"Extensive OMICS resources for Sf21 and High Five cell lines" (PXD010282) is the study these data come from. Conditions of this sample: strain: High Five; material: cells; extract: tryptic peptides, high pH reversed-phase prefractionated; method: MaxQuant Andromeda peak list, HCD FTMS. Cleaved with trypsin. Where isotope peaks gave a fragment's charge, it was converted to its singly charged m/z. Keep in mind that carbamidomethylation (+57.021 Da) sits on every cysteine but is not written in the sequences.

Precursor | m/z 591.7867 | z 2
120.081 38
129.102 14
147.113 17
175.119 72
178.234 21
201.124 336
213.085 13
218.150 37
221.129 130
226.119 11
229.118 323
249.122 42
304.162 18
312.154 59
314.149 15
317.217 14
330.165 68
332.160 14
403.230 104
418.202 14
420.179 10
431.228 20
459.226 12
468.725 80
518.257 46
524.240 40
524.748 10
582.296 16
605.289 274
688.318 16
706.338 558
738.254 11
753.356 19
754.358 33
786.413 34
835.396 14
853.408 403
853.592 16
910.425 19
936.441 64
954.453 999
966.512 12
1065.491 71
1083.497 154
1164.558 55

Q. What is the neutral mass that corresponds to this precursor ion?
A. It is 1181.559 Da, since (m/z − 1.00728) × 2 gives that value.

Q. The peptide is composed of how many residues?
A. Peptide length = 10 residues.

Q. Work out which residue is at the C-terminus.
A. Arginine, R.

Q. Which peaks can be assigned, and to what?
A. y1 +R = 175.12 | y2 +E = 304.16 | y3 +V = 403.23 | y4 +D = 518.26 | y5 +S = 605.29 | y6 +T = 706.34 | y7 +F = 853.41 | y8 +T = 954.45 | y9 +E = 1083.50 | b2 +VE = 229.12 | b3 +T = 330.17 | y7-H2O = 835.40 | y7-H2O++ = 418.20 | y8-H2O = 936.44 | y8-H2O++ = 468.73 | y9-H2O = 1065.49 | b3-H2O = 312.15 | b4-H2O = 459.23 | a2 = 201.12 | TF-CO internal = 221.13 | TF internal = 249.12 | imm. F = 120.08

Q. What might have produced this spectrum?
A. VETFTSDVER (prob. 99%)

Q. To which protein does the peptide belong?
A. Ribosomal RNA-processing protein 8 (LOC113506594, A0A7E5WWL4, Trichoplusia ni), residues 369 to 378.

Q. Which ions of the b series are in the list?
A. b2 and b3.

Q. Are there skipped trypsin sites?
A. None present.

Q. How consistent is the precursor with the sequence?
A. The mass error is +2.0 ppm, as the calculated m/z is 591.7855.